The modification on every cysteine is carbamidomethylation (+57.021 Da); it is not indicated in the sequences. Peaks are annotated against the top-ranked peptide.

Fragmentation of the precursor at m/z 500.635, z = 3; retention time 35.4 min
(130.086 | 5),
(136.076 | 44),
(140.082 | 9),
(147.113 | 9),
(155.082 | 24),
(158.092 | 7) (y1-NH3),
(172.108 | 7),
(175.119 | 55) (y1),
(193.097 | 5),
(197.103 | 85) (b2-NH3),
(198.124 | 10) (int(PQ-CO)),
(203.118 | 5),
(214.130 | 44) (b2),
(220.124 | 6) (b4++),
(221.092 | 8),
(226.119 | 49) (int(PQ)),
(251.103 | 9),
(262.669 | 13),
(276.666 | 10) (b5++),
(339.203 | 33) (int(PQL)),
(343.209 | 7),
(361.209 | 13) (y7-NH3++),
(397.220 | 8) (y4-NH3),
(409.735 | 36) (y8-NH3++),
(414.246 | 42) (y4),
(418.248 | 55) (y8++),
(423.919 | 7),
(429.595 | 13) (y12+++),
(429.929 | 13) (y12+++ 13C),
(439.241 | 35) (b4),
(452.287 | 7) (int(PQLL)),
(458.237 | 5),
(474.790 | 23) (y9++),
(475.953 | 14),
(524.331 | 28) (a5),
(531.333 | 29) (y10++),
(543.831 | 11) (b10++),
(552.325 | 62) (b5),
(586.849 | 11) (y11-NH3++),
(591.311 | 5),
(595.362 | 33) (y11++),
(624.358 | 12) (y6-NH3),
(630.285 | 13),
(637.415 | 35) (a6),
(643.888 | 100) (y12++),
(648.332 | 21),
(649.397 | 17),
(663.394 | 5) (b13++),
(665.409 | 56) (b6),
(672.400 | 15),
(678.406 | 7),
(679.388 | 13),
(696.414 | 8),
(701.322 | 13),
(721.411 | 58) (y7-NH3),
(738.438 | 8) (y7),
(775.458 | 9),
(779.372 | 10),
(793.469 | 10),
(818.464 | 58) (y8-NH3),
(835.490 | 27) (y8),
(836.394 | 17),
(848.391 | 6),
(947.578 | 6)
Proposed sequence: GRPQLLPPARPAAR
Estimated probability: 99%
Modifications: none
Molecular formula: C66H114N24O16
Theoretical neutral mass: 1498.8845 Da
Backbone bonds with an ion: 8 of 13
From protein: Zinc finger CCHC domain-containing protein 3 (ZCCHC3, Q9NUD5)
Location: 14-27
Neutral mass: 1498.883 Da

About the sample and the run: Organism of origin: Homo sapiens. Experimental condition: clinical group: histologically normal; time: fetal; material: ovary; extract: SDS-PAGE gel protein fractionation; method: gel fractionation, LTQ Orbitrap Velos; fraction: 15. The enzyme used for digestion was trypsin. The spectra were recorded with HCD fragmentation.